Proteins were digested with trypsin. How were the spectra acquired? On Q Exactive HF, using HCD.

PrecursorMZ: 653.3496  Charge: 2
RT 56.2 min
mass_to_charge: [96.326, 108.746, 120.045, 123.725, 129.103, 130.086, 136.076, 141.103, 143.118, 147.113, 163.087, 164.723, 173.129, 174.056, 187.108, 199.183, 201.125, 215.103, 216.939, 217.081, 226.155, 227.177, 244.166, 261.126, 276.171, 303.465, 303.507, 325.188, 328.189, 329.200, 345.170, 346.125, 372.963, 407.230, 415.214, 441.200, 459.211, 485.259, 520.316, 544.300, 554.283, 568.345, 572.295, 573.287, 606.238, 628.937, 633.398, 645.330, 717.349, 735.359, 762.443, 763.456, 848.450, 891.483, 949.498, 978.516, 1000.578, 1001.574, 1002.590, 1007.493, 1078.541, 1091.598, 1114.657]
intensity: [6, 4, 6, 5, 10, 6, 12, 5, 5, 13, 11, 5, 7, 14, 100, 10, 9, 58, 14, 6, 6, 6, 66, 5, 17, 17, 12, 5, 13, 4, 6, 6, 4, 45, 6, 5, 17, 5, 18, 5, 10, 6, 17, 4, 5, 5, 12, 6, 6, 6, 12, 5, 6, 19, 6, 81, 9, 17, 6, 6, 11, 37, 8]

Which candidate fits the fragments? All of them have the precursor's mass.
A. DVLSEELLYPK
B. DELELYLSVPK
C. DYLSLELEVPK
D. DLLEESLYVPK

It is A, DVLSEELLYPK. Series b and y, matched ions: 12 for A, 2 for B, 2 for C and 2 for D.

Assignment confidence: firm
Peak assignments: 129.103 y1-H2O, 130.086 y1-NH3, 136.076 imm. Y, 147.113 y1, 173.129 internal LS-CO, 187.108 a2, 199.183 internal LL-CO, 201.125 internal LS, 215.103 b2, 217.081 internal SE, 226.155 y2-H2O, 227.177 internal LL, 244.166 y2, 261.126 internal YP, 328.189 b3, 346.125 internal SEE, 407.230 y3, 415.214 b4, 459.211 internal LSEE, 485.259 internal EELL, 520.316 y4, 633.398 y5, 762.443 y6, 891.483 y7, 978.516 y8, 1091.598 y9